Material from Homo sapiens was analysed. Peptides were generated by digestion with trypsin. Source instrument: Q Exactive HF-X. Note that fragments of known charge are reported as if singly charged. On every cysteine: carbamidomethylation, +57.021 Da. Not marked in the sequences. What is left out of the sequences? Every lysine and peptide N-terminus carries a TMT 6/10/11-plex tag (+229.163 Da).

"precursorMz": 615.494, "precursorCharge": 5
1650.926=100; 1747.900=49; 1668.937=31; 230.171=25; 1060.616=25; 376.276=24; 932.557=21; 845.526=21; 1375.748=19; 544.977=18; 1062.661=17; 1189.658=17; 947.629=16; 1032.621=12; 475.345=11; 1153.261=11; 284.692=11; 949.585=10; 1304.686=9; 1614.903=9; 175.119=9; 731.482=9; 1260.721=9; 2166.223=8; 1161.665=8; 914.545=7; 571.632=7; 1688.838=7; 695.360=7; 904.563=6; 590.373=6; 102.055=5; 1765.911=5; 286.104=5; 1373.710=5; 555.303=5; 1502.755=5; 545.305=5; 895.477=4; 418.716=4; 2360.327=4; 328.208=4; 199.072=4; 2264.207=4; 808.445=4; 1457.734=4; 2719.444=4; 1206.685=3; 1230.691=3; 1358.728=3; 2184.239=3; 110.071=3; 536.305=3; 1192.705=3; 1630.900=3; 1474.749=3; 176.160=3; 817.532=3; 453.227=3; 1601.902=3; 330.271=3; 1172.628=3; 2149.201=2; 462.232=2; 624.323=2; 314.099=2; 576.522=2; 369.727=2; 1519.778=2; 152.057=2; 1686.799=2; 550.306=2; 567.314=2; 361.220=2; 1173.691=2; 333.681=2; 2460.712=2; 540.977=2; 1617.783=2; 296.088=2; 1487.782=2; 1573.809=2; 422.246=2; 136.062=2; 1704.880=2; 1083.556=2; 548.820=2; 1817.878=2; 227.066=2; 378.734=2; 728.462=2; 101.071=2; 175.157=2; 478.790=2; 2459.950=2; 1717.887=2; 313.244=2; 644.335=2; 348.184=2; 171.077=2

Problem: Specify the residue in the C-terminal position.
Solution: Lysine (K)

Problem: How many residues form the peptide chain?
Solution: Residues: 18.

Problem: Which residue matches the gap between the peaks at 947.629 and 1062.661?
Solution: A gap of 115.032 fits aspartate (D), residue mass 115.027.

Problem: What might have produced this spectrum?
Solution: SGKNSQEDS(ph)EDS(ph)EDKDVK
Assignment confidence: high

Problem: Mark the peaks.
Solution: 376.28 = y1; 475.35 = y2; 590.37 = y3; 947.63 = y4; 1062.66 = y5; 731.48 = b3; 845.53 = b4; 932.56 = b5; 1060.62 = b6; 1189.66 = b7; 1304.69 = b8; 1173.69 = y6-H2O; 1260.72 = y7-H3PO4; 1375.75 = y8-H3PO4; 914.55 = b5-H2O; 1172.63 = b7-NH3; 644.34 = b8-NH3 2+; 1373.71 = b9-H3PO4; 1502.76 = b10-H3PO4; 1617.78 = b11-H3PO4; 817.53 = a4; 904.56 = a5; 1032.62 = a6; 1161.67 = a7; 101.07 = Imm-Q; 102.06 = Imm-E; 230.17 = tag ion

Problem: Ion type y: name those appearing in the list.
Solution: y1, y2, y3, y4 and y5.

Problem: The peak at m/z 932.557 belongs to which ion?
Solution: m/z 932.557 is assigned as b5, that is, the first 5 residues (SGKNS), charge 1+.

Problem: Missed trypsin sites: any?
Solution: 2 altogether: after K3 and K15.

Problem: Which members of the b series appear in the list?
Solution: b3, b4, b5, b6, b7 and b8.